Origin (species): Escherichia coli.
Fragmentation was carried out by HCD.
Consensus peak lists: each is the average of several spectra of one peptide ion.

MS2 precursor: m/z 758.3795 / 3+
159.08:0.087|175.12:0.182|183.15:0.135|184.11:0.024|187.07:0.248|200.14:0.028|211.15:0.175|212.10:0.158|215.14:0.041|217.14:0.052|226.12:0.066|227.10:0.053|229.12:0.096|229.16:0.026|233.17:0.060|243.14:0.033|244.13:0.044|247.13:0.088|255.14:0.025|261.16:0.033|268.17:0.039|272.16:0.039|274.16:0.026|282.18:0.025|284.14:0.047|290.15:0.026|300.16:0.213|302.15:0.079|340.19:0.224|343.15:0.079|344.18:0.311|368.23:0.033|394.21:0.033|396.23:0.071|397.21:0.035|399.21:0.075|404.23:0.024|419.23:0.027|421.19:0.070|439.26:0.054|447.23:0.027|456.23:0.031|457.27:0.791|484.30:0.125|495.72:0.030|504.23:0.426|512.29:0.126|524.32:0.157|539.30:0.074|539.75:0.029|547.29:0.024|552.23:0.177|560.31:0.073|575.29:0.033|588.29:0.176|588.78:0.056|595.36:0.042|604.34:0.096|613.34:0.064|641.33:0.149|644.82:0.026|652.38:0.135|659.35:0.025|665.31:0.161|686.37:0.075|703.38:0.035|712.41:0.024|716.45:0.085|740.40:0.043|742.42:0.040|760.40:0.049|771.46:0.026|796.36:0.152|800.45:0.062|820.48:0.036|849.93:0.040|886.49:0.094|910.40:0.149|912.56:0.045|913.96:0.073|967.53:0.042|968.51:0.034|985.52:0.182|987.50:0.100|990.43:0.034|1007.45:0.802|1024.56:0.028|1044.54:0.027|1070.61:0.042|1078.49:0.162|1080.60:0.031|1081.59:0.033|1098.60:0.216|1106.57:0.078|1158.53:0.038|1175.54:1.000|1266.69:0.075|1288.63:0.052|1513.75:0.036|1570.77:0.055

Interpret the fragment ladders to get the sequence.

Charge 3+ and m/z 758.3795 put the neutral mass of the precursor at 2272.117 Da.

The y ions, taken from the C-terminus, build up from water plus a proton (19.018):
y1 175.12: +156.10 = R
y2 290.15: +115.03 = D
y3 421.19: +131.04 = M
y4 552.23: +131.04 = M
y5 665.31: +113.08 = L/I
y6 796.36: +131.05 = M
y7 910.40: +114.04 = N
y8 1007.45: +97.05 = P
y9 1078.49: +71.04 = A
y10 1175.54: +97.05 = P
y11 1288.63: +113.09 = L/I
y13 1513.75: +225.12 = a gap that fits P + Q (order open)
y14 1570.77: +57.02 = G
Mass difference, last y ion to MH+: 702.35 = residues not identified by this step

Series: b; read from: N-terminus; start: a proton (1.007):
b? 187.07: +186.06 = a gap that fits W, or A + D, or E + G (order open)
b? 300.16: +113.09 = L/I
b? 447.23: +147.07 = F
b? 575.29: +128.06 = a gap that fits Q, or A + G (order open)
b? 703.38: +128.09 = K
b? 760.40: +57.02 = G
b? 985.52: +225.12 = a gap that fits P + Q (order open)
b? 1098.60: +113.08 = L/I
b? 1266.69: +168.09 = a gap that fits A + P (order open)

The steps fix [gap 186.06]LF[gap 128.06]KG[gap 225.12]LPAPNMLMMDR, where a mass stands for residues that they leave open. L = Leu or Ile.

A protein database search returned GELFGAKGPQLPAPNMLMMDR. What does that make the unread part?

186.06: GE, 186.064 by calculation
128.06: GA, 128.059 by calculation
225.12: PQ, 225.111 by calculation
Calculated mass 2272.117 Da; observed 2272.117 Da.

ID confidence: secure
Fragment matches:
1175.54 → y(10)
1007.45 → y(8)
187.07 → b(2)
1098.60 → b(11)
300.16 → b(3)
985.52 → b(10)
175.12 → y(1)
552.23 → y(4)
211.15 → internal LP
1078.49 → y(9)
665.31 → y(5)
212.10 → internal PN
796.36 → y(6)
910.40 → y(7)
183.15 → internal LP-CO
987.50 → y(18)++
159.08 → a(2)
343.15 → internal PNM
1266.69 → b(13)
913.96 → y(17)++
396.23 → internal GPQL
421.19 → y(3)
226.12 → internal PQ
233.17 → internal LF-CO
1570.77 → y(14)
1288.63 → y(11)
760.40 → b(8)
1070.61 → a(11)
215.14 → internal EL-CO
849.93 → y(15)++
272.16 → a(3)
1158.53 → y(10)-NH3
1513.75 → y(13)
703.38 → b(7)
990.43 → y(8)-NH3
1081.59 → b(11)-H2O isotope
243.14 → internal EL
575.29 → b(6)
261.16 → internal LF
456.23 → internal PNML
1080.60 → b(11)-H2O
495.72 → y(8)-NH3++
539.75 → y(9)++
200.14 → internal AK
419.23 → a(4)
447.23 → b(4)
290.15 → y(2)
644.82 → y(11)++
282.18 → internal LPA
184.11 → internal PN-CO
404.23 → internal FGAK
547.29 → a(6)